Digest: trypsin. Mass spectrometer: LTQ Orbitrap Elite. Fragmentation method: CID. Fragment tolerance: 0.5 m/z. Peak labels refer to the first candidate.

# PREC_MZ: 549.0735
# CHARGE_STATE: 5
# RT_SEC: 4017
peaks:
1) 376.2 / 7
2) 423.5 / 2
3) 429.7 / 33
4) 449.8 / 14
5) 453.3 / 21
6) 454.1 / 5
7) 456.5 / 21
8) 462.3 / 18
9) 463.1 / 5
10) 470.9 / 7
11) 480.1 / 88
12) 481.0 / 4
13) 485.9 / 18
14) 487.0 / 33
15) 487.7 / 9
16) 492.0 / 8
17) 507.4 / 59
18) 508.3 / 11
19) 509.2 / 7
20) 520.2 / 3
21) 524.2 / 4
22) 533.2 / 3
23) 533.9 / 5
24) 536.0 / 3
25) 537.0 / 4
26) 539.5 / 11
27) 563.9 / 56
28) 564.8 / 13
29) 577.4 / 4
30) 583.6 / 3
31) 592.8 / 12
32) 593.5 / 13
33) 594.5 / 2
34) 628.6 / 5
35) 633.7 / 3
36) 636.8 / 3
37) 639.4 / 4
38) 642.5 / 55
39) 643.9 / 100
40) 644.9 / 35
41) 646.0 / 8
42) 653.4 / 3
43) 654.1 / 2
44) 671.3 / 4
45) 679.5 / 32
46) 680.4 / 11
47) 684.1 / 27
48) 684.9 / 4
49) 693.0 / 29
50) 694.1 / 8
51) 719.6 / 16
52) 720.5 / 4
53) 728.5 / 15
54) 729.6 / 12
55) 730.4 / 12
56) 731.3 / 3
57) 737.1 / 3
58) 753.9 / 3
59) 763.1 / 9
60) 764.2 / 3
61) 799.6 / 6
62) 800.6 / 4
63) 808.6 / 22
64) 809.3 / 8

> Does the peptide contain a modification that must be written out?
Yes, it has acetylation on K4, carbamidomethylation on C15 and carbamidomethylation on C19.

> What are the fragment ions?
449.8 is y7 2+, 507.4 is y8 2+ +D, 563.9 is y9 2+ +L, 643.9 is y10 2+ +C[Carbamidomethyl], 679.5 is y11 2+ +A, 487.0 is y12 3+ +T, 592.8 is b11 2+, 642.5 is b12 2+ +V, 693.0 is b13 2+ +T, 728.5 is b14 2+ +A, 808.6 is b15 2+ +C[Carbamidomethyl], 684.1 is b13-H2O 2+, 719.6 is b14-H2O 2+

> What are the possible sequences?
LGLK[Acetyl]EGRPFSGVTAC[Carbamidomethyl]LDFC[Carbamidomethyl]AHAHR, 0.90; or [Acetyl]-LGLKEGRPFSGVTAC[Carbamidomethyl]LDFC[Carbamidomethyl]AHAHR, 0.10

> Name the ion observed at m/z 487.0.
m/z 487.0 represents y12 3+, namely the last 12 residues (TACLDFCAHAHR), charge 3+.

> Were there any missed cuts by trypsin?
Zero.

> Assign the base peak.
The ion y10 2+ gives the peak at m/z 643.9; it corresponds to the last 10 residues (CLDFCAHAHR), charge 2+.